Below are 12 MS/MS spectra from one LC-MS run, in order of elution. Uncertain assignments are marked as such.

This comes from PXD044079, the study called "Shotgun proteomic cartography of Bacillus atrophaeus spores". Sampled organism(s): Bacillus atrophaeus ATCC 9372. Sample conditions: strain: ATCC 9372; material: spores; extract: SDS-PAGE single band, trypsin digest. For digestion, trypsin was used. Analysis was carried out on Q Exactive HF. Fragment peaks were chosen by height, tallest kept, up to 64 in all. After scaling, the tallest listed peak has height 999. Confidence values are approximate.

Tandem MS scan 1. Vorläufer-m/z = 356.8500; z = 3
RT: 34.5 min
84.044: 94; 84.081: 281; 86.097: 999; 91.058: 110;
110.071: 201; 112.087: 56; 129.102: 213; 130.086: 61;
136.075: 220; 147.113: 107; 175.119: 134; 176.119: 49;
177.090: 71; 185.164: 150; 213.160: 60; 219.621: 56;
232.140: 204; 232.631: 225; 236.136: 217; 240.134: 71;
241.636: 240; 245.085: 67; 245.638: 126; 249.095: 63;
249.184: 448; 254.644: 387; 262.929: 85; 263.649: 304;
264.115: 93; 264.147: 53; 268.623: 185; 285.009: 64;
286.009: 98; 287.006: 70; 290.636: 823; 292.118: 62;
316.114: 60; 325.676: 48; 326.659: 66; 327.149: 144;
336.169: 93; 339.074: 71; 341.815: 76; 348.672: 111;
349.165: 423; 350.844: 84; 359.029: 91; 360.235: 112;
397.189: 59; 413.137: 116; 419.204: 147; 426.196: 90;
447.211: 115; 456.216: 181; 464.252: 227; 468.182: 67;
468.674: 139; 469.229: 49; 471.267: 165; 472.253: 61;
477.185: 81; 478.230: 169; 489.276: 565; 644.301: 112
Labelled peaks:
- 84.044: E-H2O immonium
- 84.081: K-NH3 immonium
- 86.097: L/I immonium
- 112.087: R-NH3 immonium
- 175.119: y1
- 232.140: y2
- 236.136: y4-H2O^2
- 350.844: p-H2O^3
- 360.235: y3
- 419.204: b7^2
- 471.267: y4-H2O
- 472.253: y4-NH3
- 478.230: y8^2
- 489.276: y4
Candidates: {"ITLVDEKGR, carrying a calcium ion in place of two protons (+37.947 Da) at an undetermined site": "fairly confident"}

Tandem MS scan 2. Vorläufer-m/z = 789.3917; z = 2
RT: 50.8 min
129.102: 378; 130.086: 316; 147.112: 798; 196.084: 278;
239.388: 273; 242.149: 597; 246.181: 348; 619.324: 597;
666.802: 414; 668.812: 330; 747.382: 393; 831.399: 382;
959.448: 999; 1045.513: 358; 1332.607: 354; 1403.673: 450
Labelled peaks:
- 129.102: y1-H2O
- 130.086: y1-NH3
- 147.112: y1
- 242.149: b3
- 246.181: y2
- 619.324: y6
- 666.802: b13^2
- 668.812: y12^2
- 747.382: b7
- 831.399: y8
- 959.448: b9
- 1332.607: b13
Candidates: {"GAIYEGRPN(deam)GMNAVK": "fairly confident"}
Elemental formula: C67H108N20O22S
Calculated monoisotopic mass: 1576.7668 Da
Mass error: +1.3 ppm
Share of listed intensity explained: 81%
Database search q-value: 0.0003

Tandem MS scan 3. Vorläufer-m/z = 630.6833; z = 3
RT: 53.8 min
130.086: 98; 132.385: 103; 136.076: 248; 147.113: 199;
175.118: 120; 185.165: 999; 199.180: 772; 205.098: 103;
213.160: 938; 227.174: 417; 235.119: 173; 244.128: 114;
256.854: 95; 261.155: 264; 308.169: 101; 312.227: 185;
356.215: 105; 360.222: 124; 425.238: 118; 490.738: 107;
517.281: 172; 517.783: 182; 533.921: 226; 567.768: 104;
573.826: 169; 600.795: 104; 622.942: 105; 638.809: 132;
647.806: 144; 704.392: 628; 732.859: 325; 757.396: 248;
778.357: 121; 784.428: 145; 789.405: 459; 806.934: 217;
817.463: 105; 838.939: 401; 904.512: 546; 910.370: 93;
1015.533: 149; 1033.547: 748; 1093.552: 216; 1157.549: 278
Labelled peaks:
- 130.086: y1-NH3
- 147.113: y1
- 185.165: a2
- 213.160: b2
- 235.119: int HP
- 244.128: y2-NH3
- 261.155: y2
- 308.169: int AVH
- 312.227: b3
- 360.222: y3
- 638.809: y11-H2O^2
- 647.806: y11^2
- 732.859: y13^2
- 789.405: y14^2
- 838.939: y15^2
- 1093.552: y10-CH4SO
- 1157.549: y10
Candidates: {"VLVLAVHPHM(ox)ETSVVNK via the M+1 peak": "confident"}
Elemental formula: C84H141N23O24S
Calculated monoisotopic mass: 1888.0241 Da
Share of listed intensity explained: 45%
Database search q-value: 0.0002

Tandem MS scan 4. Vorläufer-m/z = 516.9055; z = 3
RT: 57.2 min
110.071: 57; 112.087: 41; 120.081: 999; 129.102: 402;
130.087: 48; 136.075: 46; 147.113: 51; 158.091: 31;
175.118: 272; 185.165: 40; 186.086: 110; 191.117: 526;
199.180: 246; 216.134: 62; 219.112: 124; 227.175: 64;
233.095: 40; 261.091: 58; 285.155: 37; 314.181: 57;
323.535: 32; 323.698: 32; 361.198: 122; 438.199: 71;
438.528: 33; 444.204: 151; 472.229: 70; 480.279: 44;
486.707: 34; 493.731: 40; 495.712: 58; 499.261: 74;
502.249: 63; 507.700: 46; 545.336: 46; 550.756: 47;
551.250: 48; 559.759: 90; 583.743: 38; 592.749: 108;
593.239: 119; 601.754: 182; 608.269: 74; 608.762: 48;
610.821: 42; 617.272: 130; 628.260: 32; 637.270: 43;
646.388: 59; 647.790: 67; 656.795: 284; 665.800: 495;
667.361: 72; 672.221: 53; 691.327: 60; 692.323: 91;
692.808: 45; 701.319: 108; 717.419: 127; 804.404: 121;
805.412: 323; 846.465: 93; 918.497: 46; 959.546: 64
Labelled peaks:
- 120.081: F immonium
- 129.102: y1-H2O
- 130.087: y1-NH3
- 136.075: Y immonium
- 147.113: y1
- 191.117: a2
- 219.112: b2
- 444.204: y11^3
- 550.756: y9-H2O^2
- 551.250: y9-NH3^2
- 559.759: y9^2
- 608.269: y10-H2O^2
- 608.762: y10-NH3^2
- 617.272: y10^2
- 656.795: y11-H2O^2
- 665.800: y11^2
- 701.319: y12^2
Candidates: {"FAPDDNYSIKVNK and a calcium ion in place of two protons (+37.947 Da), position not fixed by the fragments": "tentative"}

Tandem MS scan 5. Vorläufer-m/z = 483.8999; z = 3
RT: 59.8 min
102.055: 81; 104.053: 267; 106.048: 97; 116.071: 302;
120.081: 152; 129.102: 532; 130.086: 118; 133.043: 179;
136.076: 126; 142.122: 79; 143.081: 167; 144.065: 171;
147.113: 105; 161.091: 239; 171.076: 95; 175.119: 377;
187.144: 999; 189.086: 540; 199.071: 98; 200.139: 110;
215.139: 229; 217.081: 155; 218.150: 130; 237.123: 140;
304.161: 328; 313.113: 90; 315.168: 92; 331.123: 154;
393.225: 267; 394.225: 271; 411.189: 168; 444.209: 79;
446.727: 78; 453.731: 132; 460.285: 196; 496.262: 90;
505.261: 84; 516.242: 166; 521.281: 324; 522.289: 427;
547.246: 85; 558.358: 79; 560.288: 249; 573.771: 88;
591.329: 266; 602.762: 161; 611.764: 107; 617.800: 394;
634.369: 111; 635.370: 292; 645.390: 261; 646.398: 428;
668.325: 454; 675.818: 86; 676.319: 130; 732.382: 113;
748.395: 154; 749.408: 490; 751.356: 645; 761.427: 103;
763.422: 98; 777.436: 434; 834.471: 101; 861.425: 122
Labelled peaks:
- 102.055: E immonium
- 175.119: y1
- 304.161: y2
- 315.168: y5^2
- 411.189: b7^2
- 516.242: y4
- 547.246: y9^2
- 573.771: b10^2
- 602.762: y10-H2O^2
- 611.764: y10^2
- 675.818: y11^2
- 676.319: y11^2 13C
Candidates: {"VKESIPELPDER plus a calcium ion in place of two protons (+37.947 Da), site not determined": "tentative"}

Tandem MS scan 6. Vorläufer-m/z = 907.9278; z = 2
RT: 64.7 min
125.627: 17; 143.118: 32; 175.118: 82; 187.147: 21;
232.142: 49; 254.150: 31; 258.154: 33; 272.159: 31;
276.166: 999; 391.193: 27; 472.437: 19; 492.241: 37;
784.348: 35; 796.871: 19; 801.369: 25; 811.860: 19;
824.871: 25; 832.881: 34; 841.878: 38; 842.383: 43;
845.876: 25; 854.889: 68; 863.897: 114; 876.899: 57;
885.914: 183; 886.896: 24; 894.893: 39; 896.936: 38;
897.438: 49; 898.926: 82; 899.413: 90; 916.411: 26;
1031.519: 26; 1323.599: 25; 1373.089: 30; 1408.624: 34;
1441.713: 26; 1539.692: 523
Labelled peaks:
- 143.118: a2
- 175.118: y1
- 254.150: b3-H2O
- 258.154: y2-H2O
- 272.159: b3
- 276.166: y2
- 391.193: y3
- 492.241: y4
- 784.348: y6
- 811.860: b15-H2O^2
- 898.926: p-H2O^2
- 899.413: p-NH3^2
- 1031.519: b10
- 1539.692: b14
Candidates: {"GITISTAHVEYETDTR and a sodium ion in place of a proton (+21.982 Da), position not fixed by the fragments": "tentative"}

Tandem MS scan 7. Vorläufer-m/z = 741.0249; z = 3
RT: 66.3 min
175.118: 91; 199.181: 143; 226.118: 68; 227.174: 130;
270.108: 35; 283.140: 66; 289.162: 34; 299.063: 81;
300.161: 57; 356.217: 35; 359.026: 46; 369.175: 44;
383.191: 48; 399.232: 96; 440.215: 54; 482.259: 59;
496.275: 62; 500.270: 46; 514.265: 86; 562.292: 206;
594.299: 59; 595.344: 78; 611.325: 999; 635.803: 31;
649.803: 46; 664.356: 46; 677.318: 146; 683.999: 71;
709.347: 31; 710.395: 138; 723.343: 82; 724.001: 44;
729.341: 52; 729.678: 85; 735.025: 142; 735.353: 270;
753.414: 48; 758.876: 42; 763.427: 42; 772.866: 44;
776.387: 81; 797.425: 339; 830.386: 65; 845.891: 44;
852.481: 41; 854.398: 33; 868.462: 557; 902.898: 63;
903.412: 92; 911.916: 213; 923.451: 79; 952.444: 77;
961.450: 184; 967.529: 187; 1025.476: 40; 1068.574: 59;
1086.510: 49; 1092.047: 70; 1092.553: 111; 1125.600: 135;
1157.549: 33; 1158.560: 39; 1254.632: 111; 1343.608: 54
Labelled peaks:
- 175.118: y1
- 283.140: b3-NH3
- 300.161: b3
- 399.232: b4
- 514.265: b5
- 562.292: y5
- 649.803: b12^2
- 677.318: y6
- 683.999: y18^3
- 723.343: b13^2
- 735.025: p-H2O^3
- 735.353: p-NH3^3
- 772.866: b14^2
- 776.387: y7
- 830.386: b15^2
- 845.891: y15-NH3^2
- 854.398: y15^2
- 902.898: y16-H2O^2
- 903.412: y16-NH3^2
- 911.916: y16^2
- 923.451: y8
- 952.444: y17-H2O^2
- 961.450: y17^2
- 1025.476: y18^2
- 1086.510: y9
- 1157.549: y10
- 1158.560: y10 13C
Candidates: {"GNKVDVVKGEAYFVDSNSVR and a calcium ion in place of two protons (+37.947 Da), position not fixed by the fragments": "fairly confident"}

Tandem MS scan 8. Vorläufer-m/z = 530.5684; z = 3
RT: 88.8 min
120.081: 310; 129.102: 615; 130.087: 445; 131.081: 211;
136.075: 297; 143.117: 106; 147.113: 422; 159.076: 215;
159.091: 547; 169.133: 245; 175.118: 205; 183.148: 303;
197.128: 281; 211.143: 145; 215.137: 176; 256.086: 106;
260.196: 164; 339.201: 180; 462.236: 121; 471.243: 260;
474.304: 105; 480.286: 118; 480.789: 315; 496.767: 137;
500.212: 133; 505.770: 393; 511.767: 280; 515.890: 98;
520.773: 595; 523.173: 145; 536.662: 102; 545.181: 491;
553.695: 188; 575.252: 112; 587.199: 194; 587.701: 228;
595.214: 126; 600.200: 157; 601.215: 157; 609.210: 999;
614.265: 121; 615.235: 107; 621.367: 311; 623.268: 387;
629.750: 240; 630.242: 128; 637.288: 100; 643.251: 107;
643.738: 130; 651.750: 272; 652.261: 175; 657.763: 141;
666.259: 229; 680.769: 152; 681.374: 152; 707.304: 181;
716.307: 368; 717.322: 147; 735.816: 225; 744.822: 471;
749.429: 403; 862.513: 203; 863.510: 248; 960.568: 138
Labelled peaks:
- 129.102: y1-H2O
- 130.087: y1-NH3
- 131.081: a2
- 136.075: Y immonium
- 147.113: y1
- 159.076: b2
- 159.091: W immonium
- 260.196: y2
- 614.265: y10-H2O^2
- 623.268: y10^2
- 707.304: y11-H2O^2
- 716.307: y11^2
- 735.816: y12-H2O^2
- 744.822: y12^2
Candidates: {"TGWGNEQYDQLIK plus a calcium ion in place of two protons (+37.947 Da), site not determined": "tentative"}

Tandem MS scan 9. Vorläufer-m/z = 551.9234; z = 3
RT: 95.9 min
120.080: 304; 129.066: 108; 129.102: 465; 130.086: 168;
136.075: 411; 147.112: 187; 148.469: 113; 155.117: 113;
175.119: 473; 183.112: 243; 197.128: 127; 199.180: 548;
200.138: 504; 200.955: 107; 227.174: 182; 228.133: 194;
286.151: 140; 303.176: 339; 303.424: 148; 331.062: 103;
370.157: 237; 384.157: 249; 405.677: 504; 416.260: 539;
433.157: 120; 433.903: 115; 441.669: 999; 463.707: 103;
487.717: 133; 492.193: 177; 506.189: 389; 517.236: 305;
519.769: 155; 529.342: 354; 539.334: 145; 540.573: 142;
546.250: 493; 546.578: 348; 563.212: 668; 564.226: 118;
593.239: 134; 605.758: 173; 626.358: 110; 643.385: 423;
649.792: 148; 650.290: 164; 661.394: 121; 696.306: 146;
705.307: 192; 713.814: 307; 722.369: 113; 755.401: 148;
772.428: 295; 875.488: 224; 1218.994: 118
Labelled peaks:
- 175.119: y1
- 200.138: a2
- 228.133: b2
- 286.151: y2-NH3
- 303.176: y2
- 416.260: y3
- 529.342: y4
- 546.250: p-NH3^3
- 593.239: y9^2
- 626.358: y5-NH3
- 643.385: y5
- 649.792: y10^2
- 650.290: y10^2 13C
- 705.307: y11-NH3^2
- 713.814: y11^2
- 755.401: y6-NH3
- 772.428: y6
Candidates: {"NLQIMEDENLIQR with a calcium ion in place of two protons (+37.947 Da) (unlocalised)": "fairly confident"}

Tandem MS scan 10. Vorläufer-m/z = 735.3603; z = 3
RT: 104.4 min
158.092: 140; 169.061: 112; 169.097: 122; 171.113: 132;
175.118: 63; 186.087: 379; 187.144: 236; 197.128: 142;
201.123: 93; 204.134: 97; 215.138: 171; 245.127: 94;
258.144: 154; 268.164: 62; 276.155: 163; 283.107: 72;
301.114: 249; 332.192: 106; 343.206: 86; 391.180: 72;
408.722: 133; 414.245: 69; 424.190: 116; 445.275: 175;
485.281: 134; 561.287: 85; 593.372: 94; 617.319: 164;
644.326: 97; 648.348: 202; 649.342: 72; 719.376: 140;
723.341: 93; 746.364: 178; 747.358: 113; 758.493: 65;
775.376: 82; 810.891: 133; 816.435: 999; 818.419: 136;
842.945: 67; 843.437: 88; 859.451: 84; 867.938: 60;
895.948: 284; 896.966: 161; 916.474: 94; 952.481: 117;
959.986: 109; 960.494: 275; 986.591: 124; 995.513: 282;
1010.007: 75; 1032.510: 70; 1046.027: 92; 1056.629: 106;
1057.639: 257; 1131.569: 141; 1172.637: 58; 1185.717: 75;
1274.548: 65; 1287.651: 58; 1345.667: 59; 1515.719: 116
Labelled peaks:
- 158.092: y1-NH3
- 175.118: y1
- 283.107: a2
- 343.206: y3
- 408.722: y8^2
- 414.245: y4
- 424.190: b3
- 485.281: y5
- 648.348: y6
- 719.376: y7
- 723.341: b6
- 816.435: y8
Candidates: {"M(ox)YLGEIYGTDNIPAYAAPAR via the M+2 peak": "fairly confident"}
Elemental formula: C99H148N24O31S
Calculated monoisotopic mass: 2201.0463 Da
Share of listed intensity explained: 25%
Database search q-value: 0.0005
Likely also present: NADIGLAFDGDGDRLIAVDEK (3+, m/z 735.37): b2 186.087, y2 276.155, b3 301.114, y3 391.180, y5 561.287, y12 1287.651

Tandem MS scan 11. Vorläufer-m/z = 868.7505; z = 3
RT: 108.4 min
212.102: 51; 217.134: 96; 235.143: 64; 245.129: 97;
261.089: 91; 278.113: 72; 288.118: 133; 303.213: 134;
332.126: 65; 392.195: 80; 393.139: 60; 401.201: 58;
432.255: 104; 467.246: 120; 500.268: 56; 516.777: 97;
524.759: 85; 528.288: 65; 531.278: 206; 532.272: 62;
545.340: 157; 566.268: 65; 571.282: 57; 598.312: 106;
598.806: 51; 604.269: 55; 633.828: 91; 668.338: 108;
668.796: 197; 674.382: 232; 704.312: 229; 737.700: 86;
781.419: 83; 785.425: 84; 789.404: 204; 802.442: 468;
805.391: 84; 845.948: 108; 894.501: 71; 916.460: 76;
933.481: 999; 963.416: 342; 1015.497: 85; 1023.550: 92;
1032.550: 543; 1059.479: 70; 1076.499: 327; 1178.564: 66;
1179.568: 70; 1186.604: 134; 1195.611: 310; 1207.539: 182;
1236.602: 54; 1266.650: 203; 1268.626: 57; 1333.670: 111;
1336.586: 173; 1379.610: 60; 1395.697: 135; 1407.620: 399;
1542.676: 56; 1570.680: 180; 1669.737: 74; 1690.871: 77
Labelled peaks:
- 261.089: b2-NH3
- 278.113: b2
- 303.213: y2
- 332.126: int MEA
- 393.139: b3
- 432.255: y3
- 467.246: y7^2
- 516.777: y8^2
- 545.340: y4
- 598.312: y9^2
- 604.269: b10^2
- 633.828: y10^2
- 668.796: b11^2
- 674.382: y5
- 704.312: b12^2
- 802.442: y6
- 916.460: y7-NH3
- 933.481: y7
- 963.416: b8
- 1032.550: y8
- 1059.479: b9-NH3
- 1076.499: b9
- 1195.611: y9
- 1207.539: b10
- 1266.650: y10
- 1336.586: b11
- 1395.697: y11
- 1407.620: b12
- 1570.680: b13
- 1669.737: b14
Candidates: {"YNDIREGDIMEAYVMQEIERK via the M+2 peak": "confident"}
Elemental formula: C111H176N30O38S2
Calculated monoisotopic mass: 2601.2203 Da
Share of listed intensity explained: 68%
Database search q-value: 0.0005

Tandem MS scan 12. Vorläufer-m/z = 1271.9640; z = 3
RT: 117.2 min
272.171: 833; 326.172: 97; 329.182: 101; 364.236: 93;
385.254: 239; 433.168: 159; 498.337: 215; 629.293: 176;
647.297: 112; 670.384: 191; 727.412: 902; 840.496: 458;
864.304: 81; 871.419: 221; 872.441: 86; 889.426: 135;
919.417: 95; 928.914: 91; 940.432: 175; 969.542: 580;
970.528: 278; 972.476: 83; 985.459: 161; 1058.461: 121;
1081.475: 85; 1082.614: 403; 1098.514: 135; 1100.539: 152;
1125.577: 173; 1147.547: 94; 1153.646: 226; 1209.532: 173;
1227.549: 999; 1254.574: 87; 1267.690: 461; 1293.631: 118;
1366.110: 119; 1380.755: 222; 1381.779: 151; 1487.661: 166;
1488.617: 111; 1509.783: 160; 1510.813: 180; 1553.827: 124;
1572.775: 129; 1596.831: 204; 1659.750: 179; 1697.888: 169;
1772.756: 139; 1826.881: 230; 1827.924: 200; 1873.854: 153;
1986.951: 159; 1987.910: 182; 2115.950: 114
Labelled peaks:
- 272.171: y2
- 364.236: b3
- 385.254: y3
- 433.168: int PYGD
- 498.337: y4
- 647.297: int PYGDLT
- 670.384: y6
- 727.412: y7
- 840.496: y8
- 940.432: b9
- 969.542: y9
- 970.528: y18^2
- 1082.614: y10
- 1098.514: b11
- 1153.646: y11
- 1209.532: b12-H2O
- 1227.549: b12
- 1267.690: y12
- 1366.110: b26^2
- 1487.661: b14
- 1596.831: y15
- 1697.888: y16
- 1873.854: b18
- 1986.951: b19
- 2115.950: b20
Candidates: {"LHITESSGDSAEPYGDLTIETSELNALEIGGDIIPR via the M+1 peak": "confident"}
Elemental formula: C164H262N42O62
Calculated monoisotopic mass: 3811.8640 Da
Share of listed intensity explained: 65%
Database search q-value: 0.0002